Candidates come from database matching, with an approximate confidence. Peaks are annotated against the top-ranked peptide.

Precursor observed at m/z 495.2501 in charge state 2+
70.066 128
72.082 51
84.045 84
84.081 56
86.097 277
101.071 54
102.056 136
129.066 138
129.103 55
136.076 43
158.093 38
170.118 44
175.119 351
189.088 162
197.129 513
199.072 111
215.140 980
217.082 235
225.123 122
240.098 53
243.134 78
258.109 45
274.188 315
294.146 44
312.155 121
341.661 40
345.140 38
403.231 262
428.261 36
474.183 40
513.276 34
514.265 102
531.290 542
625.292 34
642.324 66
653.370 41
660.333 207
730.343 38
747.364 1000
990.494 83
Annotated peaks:
mz,ion
175.119,y1
274.188,y2
403.231,y3
531.290,y4
660.333,y5
747.364,y6
243.134,b2
158.093,y1-NH3
513.276,y4-H2O
514.265,y4-NH3
642.324,y5-H2O
730.343,y6-NH3
225.123,b2-H2O
312.155,b3-H2O
102.056,a1
215.140,a2
189.088,SE-CO internal
199.072,SE-H2O internal
217.082,SE internal
240.098,EQ-H2O internal
258.109,EQ internal
345.140,SEQ internal
474.183,SEQE internal
72.082,imm V
84.045,imm E-H2O
86.097,imm L/I
101.071,imm Q
Plausible peptides:
- EISEQEVR, confident, 99%
Mods: none; Molecular formula: C40H68N12O17; Precursor error: +3.1 ppm; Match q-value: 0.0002; Source protein: General stress protein FMN-binding split barrel domain-containing protein (SMACR_00802, A0A8S8ZZU6); Position in protein: 249-256; Measured neutral mass: 988.486 Da; Residues whose order the peaks leave open: E1-I2

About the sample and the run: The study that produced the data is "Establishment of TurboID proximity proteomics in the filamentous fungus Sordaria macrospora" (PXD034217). Species: Sordaria macrospora. The sample: material: mycelium; medium: Sordaria Westergaard's medium with 50 nM biotin and 40 mg/L arginine; time: 4 days growth; treatment: biotin boost 10 µM, 30 min; extract: biotin affinity purification (Strep-Tactin). The proteins were cleaved with trypsin. For these measurements the instrument was Q Exactive HF. Where isotope peaks gave a fragment's charge, it was converted to its singly charged m/z.